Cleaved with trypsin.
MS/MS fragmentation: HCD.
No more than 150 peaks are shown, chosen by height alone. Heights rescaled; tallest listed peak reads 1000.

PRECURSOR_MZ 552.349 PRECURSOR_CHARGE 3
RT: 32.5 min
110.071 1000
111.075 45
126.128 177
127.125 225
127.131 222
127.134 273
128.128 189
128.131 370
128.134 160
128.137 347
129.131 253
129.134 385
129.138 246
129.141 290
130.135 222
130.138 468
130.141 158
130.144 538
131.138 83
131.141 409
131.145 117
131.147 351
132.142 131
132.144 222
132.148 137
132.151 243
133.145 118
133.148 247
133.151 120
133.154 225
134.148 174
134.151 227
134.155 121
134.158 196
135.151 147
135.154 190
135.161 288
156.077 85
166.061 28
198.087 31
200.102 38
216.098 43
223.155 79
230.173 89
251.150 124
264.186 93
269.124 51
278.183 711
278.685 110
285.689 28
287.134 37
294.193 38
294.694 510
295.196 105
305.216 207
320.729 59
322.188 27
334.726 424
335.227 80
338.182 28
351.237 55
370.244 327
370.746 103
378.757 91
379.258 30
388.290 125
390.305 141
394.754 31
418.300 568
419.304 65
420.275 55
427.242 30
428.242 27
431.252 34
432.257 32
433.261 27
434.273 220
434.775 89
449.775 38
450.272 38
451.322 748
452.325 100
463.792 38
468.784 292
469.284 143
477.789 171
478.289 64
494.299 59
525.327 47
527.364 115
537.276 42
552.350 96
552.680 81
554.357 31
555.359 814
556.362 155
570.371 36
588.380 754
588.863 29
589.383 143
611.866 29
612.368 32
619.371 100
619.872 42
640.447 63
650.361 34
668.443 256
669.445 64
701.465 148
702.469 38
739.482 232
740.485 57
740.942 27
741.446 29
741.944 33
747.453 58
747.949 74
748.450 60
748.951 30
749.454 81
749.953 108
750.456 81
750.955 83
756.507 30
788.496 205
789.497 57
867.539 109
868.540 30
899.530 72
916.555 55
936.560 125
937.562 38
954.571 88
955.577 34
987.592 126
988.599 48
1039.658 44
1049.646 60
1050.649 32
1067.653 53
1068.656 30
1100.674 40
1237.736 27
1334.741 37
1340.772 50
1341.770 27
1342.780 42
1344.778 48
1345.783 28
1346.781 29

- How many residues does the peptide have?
  Number of residues: 9.

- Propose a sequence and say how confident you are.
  {"(+304.21)-IHLAQSLHK(+304.21)": "99%"}

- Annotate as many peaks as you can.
  110.071 (imm(H)); 111.075 (imm(H) isotope); 126.128 (tag reporter); 127.125 (tag reporter); 127.131 (tag reporter); 127.134 (tag reporter); 128.128 (tag reporter); 128.131 (tag reporter); 128.134 (tag reporter); 128.137 (tag reporter); 129.131 (tag reporter); 129.134 (tag reporter); 129.138 (tag reporter); 129.141 (tag reporter); 130.135 (tag reporter); 130.138 (tag reporter); 130.141 (tag reporter); 130.144 (tag reporter); 131.138 (tag reporter); 131.141 (tag reporter); 131.145 (tag reporter); 131.147 (tag reporter); 132.142 (tag reporter); 132.144 (tag reporter); 132.148 (tag reporter); 132.151 (tag reporter); 133.145 (tag reporter); 133.148 (tag reporter); 133.151 (tag reporter); 133.154 (tag reporter); 134.148 (tag reporter); 134.151 (tag reporter); 134.155 (tag reporter); 134.158 (tag reporter); 135.151 (tag reporter); 135.154 (tag reporter); 135.161 (tag reporter); 198.087 (internal-QS-H2O); 200.102 (internal-AQ); 216.098 (internal-QS); 223.155 (internal-HL-CO); 251.150 (internal-HL); 269.124 (internal-AQS-H2O); 278.183 (b2++); 278.685 (b2++ isotope); 287.134 (internal-AQS); 294.694 (y2++); 295.196 (y2++ isotope); 305.216 (whole tag); 322.188 (internal-HLA); 334.726 (b3++); 335.227 (b3++ isotope); 338.182 (internal-SLH); 351.237 (y3++); 370.244 (b4++); 370.746 (b4++ isotope); 390.305 (a1); 394.754 (y4++); 418.300 (b1); 419.304 (b1 isotope); 434.273 (b5++); 434.775 (b5++ isotope); 449.775 (y5-H2O++); 451.322 (y1); 452.325 (y1 isotope); 468.784 (b6-H2O++); 469.284 (b6-H2O++ isotope); 477.789 (b6++); 478.289 (b6++ isotope); 494.299 (y6++); 525.327 (b7-H2O++); 527.364 (a2); 552.350 (precursor+++); 552.680 (precursor+++ isotope); 555.359 (b2); 556.362 (b2 isotope); 570.371 (y2-H2O); 588.380 (y2); 589.383 (y2 isotope); 619.371 (y8++); 619.872 (y8++ isotope); 640.447 (a3); 668.443 (b3); 669.445 (b3 isotope); 701.465 (y3); 702.469 (y3 isotope); 739.482 (b4); 740.485 (b4 isotope); 788.496 (y4); 789.497 (y4 isotope); 867.539 (b5); 868.540 (b5 isotope); 899.530 (y5-NH3); 916.555 (y5); 936.560 (b6-H2O); 937.562 (b6-H2O isotope); 954.571 (b6); 955.577 (b6 isotope); 987.592 (y6); 988.599 (y6 isotope); 1039.658 (a7); 1049.646 (b7-H2O); 1050.649 (b7-H2O isotope); 1067.653 (b7); 1068.656 (b7 isotope); 1100.674 (y7); 1237.736 (y8)

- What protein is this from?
  Exportin-2 (CSE1L, P55060), residues 926 to 934.

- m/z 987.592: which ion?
  m/z 987.592 = y6; the last 6 residues (AQSLHK), charge 1+.